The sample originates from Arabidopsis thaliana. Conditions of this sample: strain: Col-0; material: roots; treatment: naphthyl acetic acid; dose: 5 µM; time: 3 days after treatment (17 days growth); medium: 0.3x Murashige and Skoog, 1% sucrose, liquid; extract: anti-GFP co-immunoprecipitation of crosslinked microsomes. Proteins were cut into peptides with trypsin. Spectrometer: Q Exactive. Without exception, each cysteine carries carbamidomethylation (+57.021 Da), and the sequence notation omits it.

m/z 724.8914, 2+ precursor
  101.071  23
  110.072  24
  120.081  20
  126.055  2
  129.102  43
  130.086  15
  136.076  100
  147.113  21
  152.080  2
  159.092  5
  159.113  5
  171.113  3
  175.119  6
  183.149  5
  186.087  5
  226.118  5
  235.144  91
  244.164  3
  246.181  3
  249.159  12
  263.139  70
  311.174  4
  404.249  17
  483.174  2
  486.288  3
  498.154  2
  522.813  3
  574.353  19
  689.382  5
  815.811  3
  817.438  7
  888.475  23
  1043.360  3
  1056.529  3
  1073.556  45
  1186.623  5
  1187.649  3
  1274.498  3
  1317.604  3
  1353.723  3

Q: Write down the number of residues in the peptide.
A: 14 amino acid residues.

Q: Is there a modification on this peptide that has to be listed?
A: The answer is no.

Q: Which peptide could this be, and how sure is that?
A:
1) VYIGQAQDGISAVK (confidence 99%)

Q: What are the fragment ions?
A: 101.07 immonium Q | 129.10 y1-H2O+ | 130.09 y1-NH3+ | 136.08 immonium Y | 147.11 y1+ | 171.11 IG internal | 186.09 GQ internal | 235.14 a2+ | 246.18 y2+ | 263.14 b2+ | 404.25 y4+ | 574.35 y6+ | 689.38 y7+ | 817.44 y8+ | 888.48 y9+ | 1056.53 y11-NH3+ | 1073.56 y11+

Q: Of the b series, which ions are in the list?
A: b2.

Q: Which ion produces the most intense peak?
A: m/z 136.076 is identified as immonium Y, representing the immonium ion of tyrosine.

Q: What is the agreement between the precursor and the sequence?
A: A theoretical m/z of 724.8908 puts the error at +0.8 ppm.